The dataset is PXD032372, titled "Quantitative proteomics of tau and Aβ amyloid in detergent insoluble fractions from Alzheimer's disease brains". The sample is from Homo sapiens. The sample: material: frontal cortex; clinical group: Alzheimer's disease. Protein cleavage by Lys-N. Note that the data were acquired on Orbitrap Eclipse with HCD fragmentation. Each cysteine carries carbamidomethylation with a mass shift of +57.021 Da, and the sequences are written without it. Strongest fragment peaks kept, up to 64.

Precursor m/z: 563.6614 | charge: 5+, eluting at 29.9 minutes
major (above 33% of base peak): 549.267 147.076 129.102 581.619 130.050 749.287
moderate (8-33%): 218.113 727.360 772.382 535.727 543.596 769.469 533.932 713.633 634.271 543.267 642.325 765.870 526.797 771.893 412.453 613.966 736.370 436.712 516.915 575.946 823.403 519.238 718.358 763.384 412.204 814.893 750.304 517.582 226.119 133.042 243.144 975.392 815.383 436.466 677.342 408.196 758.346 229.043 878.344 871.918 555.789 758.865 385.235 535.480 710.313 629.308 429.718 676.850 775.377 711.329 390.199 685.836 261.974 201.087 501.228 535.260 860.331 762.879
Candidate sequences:
1. KVIQWCTHHKDDPPPPEDDENKE - very likely, 90%
Modified residues: only the fixed ones
Elemental formula: C121H180N34O42S
Calculated mass: 2813.2715 Da
Precursor mass error: -0.3 ppm
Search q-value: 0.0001
Taxon: Homo sapiens
Assignments:
- 549.267: b13+++
- 581.619: b14+++
- 130.050: y1-H2O
- 749.287: y6
- 634.271: y5
- 765.870: b12-H2O++
- 613.966: b15+++
- 516.915: b12+++
- 823.403: b13++
- 519.238: y4
- 814.893: b13-NH3++
- 133.042: imm C(cam)
- 975.392: y8
- 878.344: y7
- 871.918: b14++
- 390.199: y3
- 501.228: y4-H2O
- 860.331: y7-H2O